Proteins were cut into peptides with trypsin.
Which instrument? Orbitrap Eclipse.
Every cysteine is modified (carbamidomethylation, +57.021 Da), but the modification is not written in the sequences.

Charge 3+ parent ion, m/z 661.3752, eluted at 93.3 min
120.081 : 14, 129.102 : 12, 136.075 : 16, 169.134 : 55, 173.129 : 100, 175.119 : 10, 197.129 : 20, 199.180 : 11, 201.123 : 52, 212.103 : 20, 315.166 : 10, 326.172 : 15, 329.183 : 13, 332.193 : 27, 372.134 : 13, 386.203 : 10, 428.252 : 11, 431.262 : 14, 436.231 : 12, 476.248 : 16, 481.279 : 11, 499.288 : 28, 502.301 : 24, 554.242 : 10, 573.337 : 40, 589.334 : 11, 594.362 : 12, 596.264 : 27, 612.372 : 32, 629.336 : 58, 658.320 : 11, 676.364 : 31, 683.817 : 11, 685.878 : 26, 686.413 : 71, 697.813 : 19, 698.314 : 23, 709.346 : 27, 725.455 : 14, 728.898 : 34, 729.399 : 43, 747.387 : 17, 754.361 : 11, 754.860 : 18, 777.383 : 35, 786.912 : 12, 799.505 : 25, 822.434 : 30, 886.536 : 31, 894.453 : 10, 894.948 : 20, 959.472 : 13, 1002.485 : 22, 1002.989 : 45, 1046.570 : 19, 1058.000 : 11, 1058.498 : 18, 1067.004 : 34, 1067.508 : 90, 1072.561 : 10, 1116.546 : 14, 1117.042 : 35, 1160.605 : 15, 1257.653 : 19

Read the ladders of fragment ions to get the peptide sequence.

Precursor neutral mass is 1981.104 Da (m/z 661.3752, charge state 3+).

y fragments, read from the C-terminus, starting with one water and one proton (19.018):
y 332.193: +313.175 = a gap (residues unknown)
y 431.262: +99.069 = V
y 502.301: +71.039 = A
y 573.337: +71.036 = A
y 799.505: +226.168 = perhaps L/I + L/I
y 886.536: +87.031 = S
y 1046.570: +160.034 = C(+57.02)
y 1160.605: +114.035 = N
y 1257.653: +97.048 = P
The whole peptide (MH+) lies 724.46 above the last y ion, matching a gap (residues unknown)

b-ion ladder, read starting at the N-terminus, from a single proton (1.007):
b2 201.123: +200.116 = a gap that fits L/I + S, or T + V (order open)
b3 329.183: +128.060 = Q
b4 428.252: +99.069 = V
b5 499.288: +71.036 = A
b6 612.372: +113.084 = L/I
b7 725.455: +113.083 = L/I

Sequence with mass gaps: [gap 200.116]QVALLPNCS[gap 226.168]AAV[gap 313.175]. Any L could be I.

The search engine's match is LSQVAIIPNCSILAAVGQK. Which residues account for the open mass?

200.116 = LS (calculated 200.116)
226.168 = IL (calculated 226.168)
313.175 = GQK (calculated 313.175)
The peptide's calculated mass is 1981.103 Da.

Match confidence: 99%
Labelled peaks:
332.19  y3
431.26  y4
502.30  y5
573.34  y6
799.51  y8
886.54  y9
1046.57  y10
1160.61  y11
1257.65  y12
629.34  y12++
685.88  y13++
201.12  b2
329.18  b3
428.25  b4
499.29  b5
612.37  b6
725.46  b7
129.10  y1-H2O
315.17  y3-NH3
481.28  b5-H2O
594.36  b6-H2O
173.13  a2
212.10  internal-PN
372.13  internal-PNC
386.20  internal-SQVA